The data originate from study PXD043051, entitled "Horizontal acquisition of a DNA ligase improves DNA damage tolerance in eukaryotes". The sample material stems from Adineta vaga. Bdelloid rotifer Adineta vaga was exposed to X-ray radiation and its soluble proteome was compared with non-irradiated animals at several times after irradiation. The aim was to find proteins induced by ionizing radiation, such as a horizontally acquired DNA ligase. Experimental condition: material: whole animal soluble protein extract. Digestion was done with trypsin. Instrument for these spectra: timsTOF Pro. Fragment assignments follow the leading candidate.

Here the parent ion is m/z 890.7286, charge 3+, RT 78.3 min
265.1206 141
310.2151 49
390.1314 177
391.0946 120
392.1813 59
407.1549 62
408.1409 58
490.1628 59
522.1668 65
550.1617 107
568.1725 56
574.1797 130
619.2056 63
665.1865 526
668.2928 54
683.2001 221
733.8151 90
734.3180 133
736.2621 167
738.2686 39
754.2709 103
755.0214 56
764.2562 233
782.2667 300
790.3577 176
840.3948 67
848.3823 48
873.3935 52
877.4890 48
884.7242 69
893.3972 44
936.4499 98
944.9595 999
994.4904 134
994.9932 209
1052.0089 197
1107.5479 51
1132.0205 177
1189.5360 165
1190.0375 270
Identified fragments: [(873.3935, "y7"), (668.2928, "y11^2"), (733.8151, "y12^2"), (790.3577, "y13^2"), (944.9595, "y16^2"), (994.4904, "y17^2"), (1052.0089, "y18^2"), (1132.0205, "y19^2"), (755.0214, "y19^3"), (1189.5360, "y20^2"), (408.1409, "b3"), (568.1725, "b4"), (683.2001, "b5"), (782.2667, "b6"), (936.4499, "y16-NH3^2"), (390.1314, "b3-H2O"), (550.1617, "b4-H2O"), (665.1865, "b5-H2O"), (764.2562, "b6-H2O"), (265.1206, "a2"), (754.2709, "a6"), (884.7242, "p-H2O^3"), (310.2151, "int(VPL)"), (391.0946, "int(DC(+57.02)D)"), (490.1628, "int(DC(+57.02)DV)"), (734.3180, "y12^2 iso1"), (994.9932, "y17^2 iso1"), (1190.0375, "y20^2 iso1")]
Sequences that fit:
- Q(+0.98)YDC(+57.02)DVPLVLMNSFNTHEETEK (confidence 90%)
Monoisotopic mass: 2669.1625 Da; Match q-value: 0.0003; Residues the ladder does not order: Q1-Y2, P7-V9, N12-N15, T16-K22